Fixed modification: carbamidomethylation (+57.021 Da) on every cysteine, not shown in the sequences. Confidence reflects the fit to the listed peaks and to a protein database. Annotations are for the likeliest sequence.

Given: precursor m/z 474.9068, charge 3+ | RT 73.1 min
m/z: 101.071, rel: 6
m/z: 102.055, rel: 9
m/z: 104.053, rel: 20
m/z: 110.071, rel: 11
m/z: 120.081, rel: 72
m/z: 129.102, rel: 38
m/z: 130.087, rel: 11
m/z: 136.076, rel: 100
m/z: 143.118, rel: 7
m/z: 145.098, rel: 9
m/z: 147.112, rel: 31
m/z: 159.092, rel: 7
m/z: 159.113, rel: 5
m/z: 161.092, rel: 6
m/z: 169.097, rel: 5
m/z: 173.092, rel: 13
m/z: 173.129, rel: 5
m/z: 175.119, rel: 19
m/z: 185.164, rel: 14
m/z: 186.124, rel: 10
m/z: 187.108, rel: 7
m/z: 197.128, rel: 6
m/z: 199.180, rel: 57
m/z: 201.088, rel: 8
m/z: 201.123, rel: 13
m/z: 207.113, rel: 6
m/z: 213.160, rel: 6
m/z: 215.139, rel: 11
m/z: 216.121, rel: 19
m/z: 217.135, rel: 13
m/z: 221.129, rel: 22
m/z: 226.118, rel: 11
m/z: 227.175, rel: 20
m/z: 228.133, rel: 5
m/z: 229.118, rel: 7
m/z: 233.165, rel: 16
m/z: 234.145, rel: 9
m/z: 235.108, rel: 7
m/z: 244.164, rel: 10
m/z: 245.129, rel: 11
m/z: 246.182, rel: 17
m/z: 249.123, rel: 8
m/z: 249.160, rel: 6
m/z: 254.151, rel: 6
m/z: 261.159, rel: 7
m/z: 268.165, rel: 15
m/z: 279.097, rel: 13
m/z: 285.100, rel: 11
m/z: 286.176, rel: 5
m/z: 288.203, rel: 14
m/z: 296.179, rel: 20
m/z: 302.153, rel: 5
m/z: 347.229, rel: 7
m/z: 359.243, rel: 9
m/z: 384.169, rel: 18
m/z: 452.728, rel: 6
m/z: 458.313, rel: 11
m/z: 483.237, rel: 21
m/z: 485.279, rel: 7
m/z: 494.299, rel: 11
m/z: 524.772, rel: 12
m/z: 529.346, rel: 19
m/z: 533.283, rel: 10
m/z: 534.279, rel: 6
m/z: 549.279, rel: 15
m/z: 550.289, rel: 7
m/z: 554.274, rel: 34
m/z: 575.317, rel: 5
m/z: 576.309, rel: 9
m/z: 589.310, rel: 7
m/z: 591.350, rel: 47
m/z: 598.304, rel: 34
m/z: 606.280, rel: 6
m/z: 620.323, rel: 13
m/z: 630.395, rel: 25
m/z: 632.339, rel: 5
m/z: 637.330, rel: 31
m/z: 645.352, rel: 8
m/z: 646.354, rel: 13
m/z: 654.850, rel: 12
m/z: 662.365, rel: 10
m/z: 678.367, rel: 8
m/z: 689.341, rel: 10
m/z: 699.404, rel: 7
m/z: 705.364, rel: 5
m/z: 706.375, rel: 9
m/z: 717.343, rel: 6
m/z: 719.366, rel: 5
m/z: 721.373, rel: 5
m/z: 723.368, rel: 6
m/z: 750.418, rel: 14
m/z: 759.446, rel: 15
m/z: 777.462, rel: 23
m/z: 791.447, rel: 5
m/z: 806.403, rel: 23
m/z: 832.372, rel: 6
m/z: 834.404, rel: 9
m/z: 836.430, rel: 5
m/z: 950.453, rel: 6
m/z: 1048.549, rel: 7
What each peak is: y1 at 147.112, y2 at 234.145, y3 at 347.229, y4 at 494.299, y5 at 591.350, y5 2+ at 296.179, y6 at 706.375, b2 at 285.100, b3 at 384.169, b4 at 483.237, b5 at 554.274, b6 at 717.343, b7 at 832.372, y1-H2O at 129.102, y1-NH3 at 130.087, y6-NH3 at 689.341, imm. M at 104.053, imm. H at 110.071, imm. F at 120.081, imm. Y at 136.076
Best hit: M(ox)HVVAYDPFLSK, probability 0.99
Chemical formula: C66H99N15O18S
Calculated monoisotopic mass: 1421.7013 Da
Error: -1.9 ppm
Intensity explained: 36%
Backbone bonds with an ion: 10 of 11
Neutral mass: 1421.699 Da
Order not fixed by the main ion series: M1-H2

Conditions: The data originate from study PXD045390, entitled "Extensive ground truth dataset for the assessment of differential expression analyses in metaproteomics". The sample was digested using trypsin. For these measurements the instrument was Orbitrap Exploris 480 and fragmentation was done by HCD.